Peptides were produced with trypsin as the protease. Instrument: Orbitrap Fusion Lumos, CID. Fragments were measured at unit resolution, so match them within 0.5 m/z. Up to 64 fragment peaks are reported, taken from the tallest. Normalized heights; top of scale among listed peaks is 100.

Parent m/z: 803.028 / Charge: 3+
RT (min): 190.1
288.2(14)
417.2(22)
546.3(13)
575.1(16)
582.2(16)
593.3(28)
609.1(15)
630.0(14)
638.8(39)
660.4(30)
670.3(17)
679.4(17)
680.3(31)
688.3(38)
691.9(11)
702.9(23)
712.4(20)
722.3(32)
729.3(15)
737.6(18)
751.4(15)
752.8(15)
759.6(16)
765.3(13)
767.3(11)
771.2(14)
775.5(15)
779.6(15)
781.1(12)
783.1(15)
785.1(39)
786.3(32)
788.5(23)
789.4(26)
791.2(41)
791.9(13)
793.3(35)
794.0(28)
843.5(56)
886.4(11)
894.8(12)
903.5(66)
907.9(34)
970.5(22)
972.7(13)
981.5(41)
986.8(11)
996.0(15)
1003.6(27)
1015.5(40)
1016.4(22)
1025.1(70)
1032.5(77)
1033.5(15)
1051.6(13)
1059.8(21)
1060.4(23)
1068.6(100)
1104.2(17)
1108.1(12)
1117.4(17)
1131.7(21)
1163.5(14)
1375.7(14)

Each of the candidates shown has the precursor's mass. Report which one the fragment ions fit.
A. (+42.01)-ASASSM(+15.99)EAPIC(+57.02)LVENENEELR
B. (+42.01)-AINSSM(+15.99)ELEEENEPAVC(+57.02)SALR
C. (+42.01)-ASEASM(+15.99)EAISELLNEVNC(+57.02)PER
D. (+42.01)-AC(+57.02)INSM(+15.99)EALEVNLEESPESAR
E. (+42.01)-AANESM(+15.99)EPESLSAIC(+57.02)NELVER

Answer: A

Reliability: 0.99
Peaks accounted for: 288.2 -> y2; 417.2 -> y3; 546.3 -> y4; 660.4 -> y5; 789.4 -> y6; 903.5 -> y7; 1032.5 -> y8; 1131.7 -> y9; 702.9 -> y11 2+; 759.6 -> y12 2+; 843.5 -> y14 2+; 907.9 -> y15 2+; 981.5 -> y16 2+; 1025.1 -> y17 2+; 1068.6 -> y18 2+; 1104.2 -> y19 2+; 593.3 -> b6; 722.3 -> b7; 793.3 -> b8; 1003.6 -> b10; 1163.5 -> b11; 582.2 -> b11 2+; 638.8 -> b12 2+; 1375.7 -> b13; 688.3 -> b13 2+; 752.8 -> b14 2+; 996.0 -> b18 2+; 1060.4 -> b19 2+; 886.4 -> y7-NH3; 1015.5 -> y8-NH3; 575.1 -> b6-H2O; 630.0 -> b12-H2O 2+; 679.4 -> b13-H2O 2+; 1051.6 -> b19-H2O 2+; 1108.1 -> b20-H2O 2+; 765.3 -> a8; 1016.4 -> y8-NH3 M+1; 1033.5 -> y8 M+1